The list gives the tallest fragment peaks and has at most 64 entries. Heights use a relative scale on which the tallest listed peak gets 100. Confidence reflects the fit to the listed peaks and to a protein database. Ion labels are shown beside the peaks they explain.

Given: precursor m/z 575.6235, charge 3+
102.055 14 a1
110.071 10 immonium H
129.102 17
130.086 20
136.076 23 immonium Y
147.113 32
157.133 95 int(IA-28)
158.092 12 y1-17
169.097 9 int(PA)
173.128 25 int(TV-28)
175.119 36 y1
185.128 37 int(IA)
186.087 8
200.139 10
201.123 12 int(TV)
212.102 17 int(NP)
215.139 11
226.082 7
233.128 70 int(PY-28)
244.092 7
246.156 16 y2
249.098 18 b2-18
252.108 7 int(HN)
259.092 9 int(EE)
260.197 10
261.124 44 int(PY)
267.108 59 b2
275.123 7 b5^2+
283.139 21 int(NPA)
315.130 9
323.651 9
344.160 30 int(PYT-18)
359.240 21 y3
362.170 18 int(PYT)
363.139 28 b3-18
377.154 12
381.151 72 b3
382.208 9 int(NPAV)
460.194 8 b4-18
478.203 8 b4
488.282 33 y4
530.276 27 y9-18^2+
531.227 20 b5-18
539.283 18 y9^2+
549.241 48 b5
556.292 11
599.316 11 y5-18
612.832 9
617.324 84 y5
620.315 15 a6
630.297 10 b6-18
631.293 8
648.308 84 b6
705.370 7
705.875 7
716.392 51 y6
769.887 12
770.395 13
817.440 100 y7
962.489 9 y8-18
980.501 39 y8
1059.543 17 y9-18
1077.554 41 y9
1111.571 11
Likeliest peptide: EHNPAVPYTVEEIAR, probability 99%
Elemental formula: C76H117N21O25
Calculated mass: 1723.8529 Da
Precursor mass error: -2.5 ppm
Matched intensity: 85%
Bonds covered: 13 of 14
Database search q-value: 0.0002

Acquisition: Proteins were cut into peptides with trypsin. Fragmentation was carried out by HCD, with Q Exactive HF as the instrument.